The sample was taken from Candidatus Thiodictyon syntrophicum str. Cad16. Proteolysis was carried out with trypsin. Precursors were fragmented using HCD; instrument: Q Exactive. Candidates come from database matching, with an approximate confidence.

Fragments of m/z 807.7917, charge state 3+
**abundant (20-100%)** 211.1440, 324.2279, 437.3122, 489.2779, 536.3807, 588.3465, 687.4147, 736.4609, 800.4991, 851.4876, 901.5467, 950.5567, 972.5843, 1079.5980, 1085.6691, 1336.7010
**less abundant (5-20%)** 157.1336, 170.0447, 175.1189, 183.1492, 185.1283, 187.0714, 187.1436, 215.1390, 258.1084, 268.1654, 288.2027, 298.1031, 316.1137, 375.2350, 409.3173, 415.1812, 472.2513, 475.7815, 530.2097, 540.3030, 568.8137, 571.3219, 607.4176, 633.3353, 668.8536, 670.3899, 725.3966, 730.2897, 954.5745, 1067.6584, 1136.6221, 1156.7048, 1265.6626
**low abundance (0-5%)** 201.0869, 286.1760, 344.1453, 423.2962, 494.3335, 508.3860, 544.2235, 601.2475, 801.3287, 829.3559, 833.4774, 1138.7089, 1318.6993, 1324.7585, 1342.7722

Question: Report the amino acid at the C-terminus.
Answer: That is arginine (R).

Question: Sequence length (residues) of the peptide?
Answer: Residue count: 23.

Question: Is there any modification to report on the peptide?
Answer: No reportable modification.

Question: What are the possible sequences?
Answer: PLLIVAEDVEGEALATLVVNSLR
Probability correct: 0.99

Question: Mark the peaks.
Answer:
int. AL-CO 157.13
y1+ 175.12
a2+ 183.15
int. AL 185.13
int. EG 187.07
int. TL-CO 187.14
int. AE 201.09
b2+ 211.14
int. TL 215.14
int. GEA 258.11
int. LAT-H2O 268.17
int. LAT 286.18
y2+ 288.20
int. AED-H2O 298.10
int. AED 316.11
b3+ 324.23
int. EDV 344.15
y3+ 375.24
a4+ 409.32
int. VAED 415.18
b4+ 437.31
y4-NH3+ 472.25
y4+ 489.28
a5+ 508.39
b5+ 536.38
y5-NH3+ 571.32
y5+ 588.35
b6+ 607.42
y6-NH3+ 670.39
y6+ 687.41
b7+ 736.46
y7+ 800.50
b8-H2O+ 833.48
b8+ 851.49
y8+ 901.55
b9+ 950.56
y9-H2O+ 954.57
y9+ 972.58
y10-H2O+ 1067.66
b10+ 1079.60
y10+ 1085.67
b11+ 1136.62
y11+ 1156.70
b12+ 1265.66
b13-H2O+ 1318.70
y13-H2O+ 1324.76
b13+ 1336.70
y13+ 1342.77

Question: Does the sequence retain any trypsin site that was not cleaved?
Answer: No missed cleavages.